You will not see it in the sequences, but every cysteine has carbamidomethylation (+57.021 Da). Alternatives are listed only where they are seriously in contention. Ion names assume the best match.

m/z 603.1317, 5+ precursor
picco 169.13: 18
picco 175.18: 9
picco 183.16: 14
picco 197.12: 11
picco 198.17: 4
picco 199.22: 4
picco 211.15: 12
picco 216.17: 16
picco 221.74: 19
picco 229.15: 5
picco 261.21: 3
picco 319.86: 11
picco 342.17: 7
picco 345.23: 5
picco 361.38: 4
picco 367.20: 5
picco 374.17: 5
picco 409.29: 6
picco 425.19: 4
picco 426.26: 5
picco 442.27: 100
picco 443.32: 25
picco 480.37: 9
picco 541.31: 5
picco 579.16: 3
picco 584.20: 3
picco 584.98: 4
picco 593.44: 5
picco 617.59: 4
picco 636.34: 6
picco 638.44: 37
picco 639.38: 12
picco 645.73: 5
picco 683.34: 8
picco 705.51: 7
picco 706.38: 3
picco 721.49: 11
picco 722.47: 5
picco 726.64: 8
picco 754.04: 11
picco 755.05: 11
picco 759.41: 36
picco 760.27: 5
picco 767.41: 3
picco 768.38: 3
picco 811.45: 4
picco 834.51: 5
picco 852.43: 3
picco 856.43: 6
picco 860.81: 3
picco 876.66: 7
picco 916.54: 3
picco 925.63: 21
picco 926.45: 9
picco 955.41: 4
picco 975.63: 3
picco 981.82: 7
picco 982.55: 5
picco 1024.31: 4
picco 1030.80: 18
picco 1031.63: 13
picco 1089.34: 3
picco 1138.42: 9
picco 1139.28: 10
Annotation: 175.18 = y1 +R | 345.23 = y3 +VA | 442.27 = y4 +P | 221.74 = y4²⁺ | 541.31 = y5 +V | 638.44 = y6 +P | 319.86 = y6²⁺ | 216.17 = b2 +SK | 426.26 = b4 +PI | 636.34 = b6 +PI | 767.41 = b7 +M | 1024.31 = b19²⁺ | 1138.42 = b21²⁺ +LD | 759.41 = b21³⁺ | 229.15 = y2-NH3 | 409.29 = b4-NH3 | 1089.34 = b21-H3PO4²⁺ | 726.64 = b21-H3PO4³⁺ | 443.32 = y4+i | 639.38 = y6+i
Candidate: SKPIPIMPAS[Phospho]PQKGHAVNLLDVPVPVAR
Chance of being right: 0.99
Competing matches: none
Modified residues: phosphorylation on S10
Formula: C133H224N37O38PS
Calculated monoisotopic mass: 3010.6191 Da
Mass error: +1.0 ppm
Share of listed intensity explained: 51%
Bonds covered: 11 of 27
From protein: Dynamin-1-like protein (DNM1L, O00429)
Protein positions: 607-634
Taxon: Homo sapiens
Measured neutral mass: 3010.622 Da

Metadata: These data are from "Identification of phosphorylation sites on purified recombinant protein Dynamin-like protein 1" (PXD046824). Taxon: Homo sapiens. Conditions of this sample: material: purified recombinant Drp1 protein; extract: in-gel trypsin digest. Measured on Orbitrap Fusion. The fragment scans are low resolution (about ±0.5 m/z).